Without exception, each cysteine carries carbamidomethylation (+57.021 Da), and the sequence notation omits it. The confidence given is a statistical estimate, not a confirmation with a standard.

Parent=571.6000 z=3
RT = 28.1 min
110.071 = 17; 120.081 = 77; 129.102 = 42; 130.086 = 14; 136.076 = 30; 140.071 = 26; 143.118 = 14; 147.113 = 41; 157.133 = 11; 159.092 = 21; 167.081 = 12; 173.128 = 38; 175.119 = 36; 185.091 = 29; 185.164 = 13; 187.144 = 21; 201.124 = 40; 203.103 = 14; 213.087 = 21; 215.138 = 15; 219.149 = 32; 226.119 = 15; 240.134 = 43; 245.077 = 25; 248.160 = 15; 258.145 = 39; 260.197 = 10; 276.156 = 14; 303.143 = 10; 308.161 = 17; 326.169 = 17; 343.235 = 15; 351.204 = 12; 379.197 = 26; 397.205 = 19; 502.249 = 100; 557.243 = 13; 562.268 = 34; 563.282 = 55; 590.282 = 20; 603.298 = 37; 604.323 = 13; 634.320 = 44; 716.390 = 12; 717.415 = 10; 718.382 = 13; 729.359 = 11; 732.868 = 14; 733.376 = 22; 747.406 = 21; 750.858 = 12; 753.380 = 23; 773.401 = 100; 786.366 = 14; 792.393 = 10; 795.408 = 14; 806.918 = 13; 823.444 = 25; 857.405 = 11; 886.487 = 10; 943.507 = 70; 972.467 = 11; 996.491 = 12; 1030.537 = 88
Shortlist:
1. ETEDELDKYSENLK, probability 90%
PTMs: none
Formula: C72H113N17O31
Monoisotopic mass: 1711.7788 Da
Mass error: -0.4 ppm
From protein: Tropomyosin alpha-4 chain (TPM4, A6QR15)
Species: Bos taurus
Observed mass: 1711.778 Da
Order not shown by the fragments: E1-L6, D7-K8, Y9-N12
Identified fragments:
y1-H2O 129.102
y1-NH3 130.086
imm. Y 136.076
y1 147.113
a2 203.103
b2-H2O 213.087
y2 260.197
y6 753.380
y8 996.491
Probable second peptide in the scan: ISGLGLTPEEK [z=2] - b2 201.124, b3 258.145, y2 276.156, y4 502.249, y5 603.298, y7 773.401, y8 886.487, y9 943.507, y10 1030.537

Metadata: The biological material was derived from Bos taurus. Conditions of this sample: strain: Holstein; material: rumen epithelium. Enzyme used for proteolysis: trypsin. Data were collected with HCD fragmentation on Q Exactive HF.